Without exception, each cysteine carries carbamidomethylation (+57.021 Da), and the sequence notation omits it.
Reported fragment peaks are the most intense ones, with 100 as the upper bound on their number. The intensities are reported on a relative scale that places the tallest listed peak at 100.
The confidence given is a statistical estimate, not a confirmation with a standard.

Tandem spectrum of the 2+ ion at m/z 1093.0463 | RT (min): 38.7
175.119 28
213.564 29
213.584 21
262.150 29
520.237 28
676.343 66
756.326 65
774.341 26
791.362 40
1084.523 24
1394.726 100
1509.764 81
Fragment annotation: {"y1": 175.12, "y2": 262.15, "y5": 676.34, "y6": 791.36, "b12": 1394.73, "b13": 1509.76, "y6-NH3": 774.34, "parent-NH3++": 1084.52}
Hits:
- LEENQILVSRPDDERESR [60%]

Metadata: Source species: Microbacterium sp. LEw-1055. Conditions of this sample: strain: Viu22. Proteins were subjected to digestion with trypsin. Measured on Q Exactive HF.